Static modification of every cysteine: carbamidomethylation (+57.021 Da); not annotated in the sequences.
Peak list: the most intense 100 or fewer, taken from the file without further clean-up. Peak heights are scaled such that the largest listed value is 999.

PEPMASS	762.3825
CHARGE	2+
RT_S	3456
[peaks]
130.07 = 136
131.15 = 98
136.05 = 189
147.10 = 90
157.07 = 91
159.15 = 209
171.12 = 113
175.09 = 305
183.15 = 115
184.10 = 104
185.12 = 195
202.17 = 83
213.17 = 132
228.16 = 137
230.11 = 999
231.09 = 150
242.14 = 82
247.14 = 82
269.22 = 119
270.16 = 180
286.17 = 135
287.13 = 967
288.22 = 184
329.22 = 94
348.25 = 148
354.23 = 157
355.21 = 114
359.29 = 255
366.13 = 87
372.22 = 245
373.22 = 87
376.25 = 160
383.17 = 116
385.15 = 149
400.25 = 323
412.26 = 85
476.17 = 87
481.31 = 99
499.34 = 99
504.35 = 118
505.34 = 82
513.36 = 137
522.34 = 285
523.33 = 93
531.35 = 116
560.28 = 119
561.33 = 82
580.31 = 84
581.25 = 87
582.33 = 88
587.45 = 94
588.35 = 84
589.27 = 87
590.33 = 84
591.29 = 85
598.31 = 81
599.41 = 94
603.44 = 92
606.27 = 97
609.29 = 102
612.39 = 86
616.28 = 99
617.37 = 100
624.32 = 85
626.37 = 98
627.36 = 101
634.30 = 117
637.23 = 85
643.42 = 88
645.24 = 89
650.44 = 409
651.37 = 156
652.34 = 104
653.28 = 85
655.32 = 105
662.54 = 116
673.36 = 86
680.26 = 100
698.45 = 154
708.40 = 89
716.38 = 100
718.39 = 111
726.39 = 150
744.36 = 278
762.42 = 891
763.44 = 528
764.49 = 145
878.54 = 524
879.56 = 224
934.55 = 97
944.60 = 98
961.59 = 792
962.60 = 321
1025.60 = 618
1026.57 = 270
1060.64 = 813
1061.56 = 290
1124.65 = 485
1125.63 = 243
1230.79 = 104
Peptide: NDGLVM[+15.9949]DIQYAIR
Estimated confidence: 0.99
Chemical formula: C65H106N18O22S | Theoretical neutral mass: 1522.7450 Da | Precursor mass error: +3.6 ppm | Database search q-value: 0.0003 | From protein: Uncharacterized protein (Tb08.5H5.480, Q57UJ2) | Protein positions: 1385-1397 | Taxon: Trypanosoma brucei | Order not shown by the fragments: N1-D2, D7-I8
Peak identities: {"136.05": "Y immonium", "175.09": "y1", "202.17": "a2", "213.17": "b2-NH3", "230.11": "b2", "269.22": "b3-H2O", "270.16": "b3-NH3", "287.13": "b3", "288.22": "y2", "359.29": "y3", "372.22": "a4", "383.17": "b4-NH3", "400.25": "b4", "481.31": "b5-H2O", "499.34": "b5", "504.35": "y4-H2O", "513.36": "y8^2+", "522.34": "y4", "523.33": "y4 isotope", "650.44": "y5", "651.37": "y5 isotope", "744.36": "b7-NH3", "878.54": "y7", "879.56": "y7 isotope", "1025.60": "y8", "1026.57": "y8 isotope", "1124.65": "y9", "1125.63": "y9 isotope"}

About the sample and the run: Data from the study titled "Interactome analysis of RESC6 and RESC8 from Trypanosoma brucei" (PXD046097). Sampled organism(s): Trypanosoma brucei. Recorded for this sample: strain: procyclic form 29-13; material: mitochondrial extract; extract: streptavidin pulldown of biotinylated proteins; genotype: RESC8-TurboID, RESC14 RNAi. The proteins underwent trypsin digestion. Mass spectrometer Orbitrap Fusion Lumos, fragmentation HCD. Fragment masses are of low resolution, good to about 0.5 m/z.